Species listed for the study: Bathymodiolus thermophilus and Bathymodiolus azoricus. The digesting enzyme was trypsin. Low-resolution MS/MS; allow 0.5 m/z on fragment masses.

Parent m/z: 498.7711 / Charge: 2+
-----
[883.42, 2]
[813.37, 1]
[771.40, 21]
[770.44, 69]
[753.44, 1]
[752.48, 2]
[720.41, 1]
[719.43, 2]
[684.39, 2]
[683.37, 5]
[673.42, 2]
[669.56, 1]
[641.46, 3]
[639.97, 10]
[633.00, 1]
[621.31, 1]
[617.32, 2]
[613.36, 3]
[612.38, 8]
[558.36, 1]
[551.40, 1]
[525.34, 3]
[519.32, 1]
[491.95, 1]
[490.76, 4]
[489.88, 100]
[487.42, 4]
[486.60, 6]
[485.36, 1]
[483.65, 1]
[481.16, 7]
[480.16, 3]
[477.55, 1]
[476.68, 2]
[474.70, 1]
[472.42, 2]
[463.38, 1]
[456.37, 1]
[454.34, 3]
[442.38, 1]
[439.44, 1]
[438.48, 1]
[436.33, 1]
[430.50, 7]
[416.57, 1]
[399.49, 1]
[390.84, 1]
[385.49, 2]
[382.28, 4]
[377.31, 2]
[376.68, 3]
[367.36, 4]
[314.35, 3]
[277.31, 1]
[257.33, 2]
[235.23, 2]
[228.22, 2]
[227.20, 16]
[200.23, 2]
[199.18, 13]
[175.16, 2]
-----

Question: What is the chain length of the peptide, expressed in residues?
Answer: Residues: 10.

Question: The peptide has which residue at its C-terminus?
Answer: Lysine, K.

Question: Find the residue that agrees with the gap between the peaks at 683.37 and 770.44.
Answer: Observed difference: 87.07. Matching residue: serine (S). Residue mass: 87.03.

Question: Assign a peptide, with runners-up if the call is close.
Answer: LLSASASGYK
Match confidence: 99%

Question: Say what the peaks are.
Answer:
199.18	a2
227.20	b2
314.35	b3
489.88	p-H2O^2
683.37	y7
684.39	y7 13C
770.44	y8
771.40	y8 13C

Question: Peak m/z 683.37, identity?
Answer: m/z 683.37: y7, the last 7 residues (ASASGYK), charge 1+.